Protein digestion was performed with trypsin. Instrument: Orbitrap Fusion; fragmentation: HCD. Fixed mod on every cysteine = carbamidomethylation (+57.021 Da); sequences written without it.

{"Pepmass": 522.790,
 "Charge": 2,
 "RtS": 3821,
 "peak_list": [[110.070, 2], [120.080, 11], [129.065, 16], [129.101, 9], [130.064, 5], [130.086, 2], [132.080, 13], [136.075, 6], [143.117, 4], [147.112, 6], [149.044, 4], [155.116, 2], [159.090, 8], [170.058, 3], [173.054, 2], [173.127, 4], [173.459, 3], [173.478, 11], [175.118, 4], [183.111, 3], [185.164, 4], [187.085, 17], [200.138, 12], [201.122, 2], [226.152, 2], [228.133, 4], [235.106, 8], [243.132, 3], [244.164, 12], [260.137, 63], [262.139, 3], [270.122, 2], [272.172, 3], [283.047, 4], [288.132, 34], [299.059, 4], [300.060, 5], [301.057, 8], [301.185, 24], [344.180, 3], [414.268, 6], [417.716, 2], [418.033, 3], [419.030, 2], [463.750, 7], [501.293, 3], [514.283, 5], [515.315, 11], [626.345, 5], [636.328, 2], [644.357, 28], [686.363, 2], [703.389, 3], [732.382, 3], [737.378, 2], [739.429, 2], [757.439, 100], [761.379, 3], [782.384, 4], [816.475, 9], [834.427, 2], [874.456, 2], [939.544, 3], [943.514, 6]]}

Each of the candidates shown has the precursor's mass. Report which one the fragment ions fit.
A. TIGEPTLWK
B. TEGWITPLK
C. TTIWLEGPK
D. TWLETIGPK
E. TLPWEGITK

D, that is, TWLETIGPK.

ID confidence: very high
Annotation:
m/z 129.10: y1-H2O
m/z 130.09: y1-NH3
m/z 147.11: y1
m/z 159.09: imm. W
m/z 226.15: y2-H2O
m/z 243.13: LE internal
m/z 244.16: y2
m/z 260.14: a2
m/z 270.12: b2-H2O
m/z 288.13: b2
m/z 301.19: y3
m/z 344.18: LET internal
m/z 414.27: y4
m/z 463.75: y8-NH3^2
m/z 515.32: y5
m/z 626.35: y6-H2O
m/z 644.36: y6
m/z 739.43: y7-H2O
m/z 757.44: y7
m/z 943.51: y8